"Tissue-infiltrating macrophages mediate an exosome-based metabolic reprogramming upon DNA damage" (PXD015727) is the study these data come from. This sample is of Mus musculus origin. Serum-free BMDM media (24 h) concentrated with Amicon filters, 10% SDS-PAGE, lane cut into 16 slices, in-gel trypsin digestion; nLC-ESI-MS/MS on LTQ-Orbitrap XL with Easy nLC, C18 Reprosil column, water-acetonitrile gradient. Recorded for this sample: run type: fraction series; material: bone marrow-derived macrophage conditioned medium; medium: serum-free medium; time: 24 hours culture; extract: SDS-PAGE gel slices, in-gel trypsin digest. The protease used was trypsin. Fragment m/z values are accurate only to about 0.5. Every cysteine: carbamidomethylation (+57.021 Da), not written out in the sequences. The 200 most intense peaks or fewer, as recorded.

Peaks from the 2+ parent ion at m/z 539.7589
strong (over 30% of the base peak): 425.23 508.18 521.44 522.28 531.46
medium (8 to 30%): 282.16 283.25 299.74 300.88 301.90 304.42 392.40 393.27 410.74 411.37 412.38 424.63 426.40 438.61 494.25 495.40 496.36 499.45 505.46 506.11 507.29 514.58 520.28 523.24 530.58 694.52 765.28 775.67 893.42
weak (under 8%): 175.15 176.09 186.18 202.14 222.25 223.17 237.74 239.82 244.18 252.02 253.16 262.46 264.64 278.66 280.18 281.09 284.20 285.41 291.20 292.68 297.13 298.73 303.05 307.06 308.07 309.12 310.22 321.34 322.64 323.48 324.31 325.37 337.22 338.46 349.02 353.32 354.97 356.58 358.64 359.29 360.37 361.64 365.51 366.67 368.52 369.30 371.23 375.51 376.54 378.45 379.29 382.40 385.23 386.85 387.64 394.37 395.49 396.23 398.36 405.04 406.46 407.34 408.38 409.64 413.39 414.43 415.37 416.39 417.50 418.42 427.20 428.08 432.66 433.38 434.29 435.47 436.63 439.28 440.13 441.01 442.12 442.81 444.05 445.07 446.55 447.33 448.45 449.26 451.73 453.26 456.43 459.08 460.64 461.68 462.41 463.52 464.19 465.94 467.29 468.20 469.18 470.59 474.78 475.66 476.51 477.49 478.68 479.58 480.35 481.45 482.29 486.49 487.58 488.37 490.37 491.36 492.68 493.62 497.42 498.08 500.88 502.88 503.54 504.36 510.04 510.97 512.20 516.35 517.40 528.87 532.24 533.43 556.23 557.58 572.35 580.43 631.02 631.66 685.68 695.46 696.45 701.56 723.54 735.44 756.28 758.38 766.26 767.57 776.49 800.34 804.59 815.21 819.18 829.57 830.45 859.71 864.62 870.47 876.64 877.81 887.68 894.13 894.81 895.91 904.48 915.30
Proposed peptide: GKQANM[+15.9949]EER - 90%
Calculated monoisotopic mass: 1077.4873 Da
Error: +14.8 ppm
Intensity explained: 7%
Bonds covered: 7 of 8
From protein: Gelsolin (Gsn, P13020)
Location: 345-353
Species: Mus musculus
Assigned peaks: 175.15 y1, 186.18 b2, 304.42 y2, 385.23 b4, 433.38 y3, 499.45 b5, 580.43 y4, 694.52 y5, 695.46 y5 isotope, 765.28 y6, 766.26 y6 isotope, 893.42 y7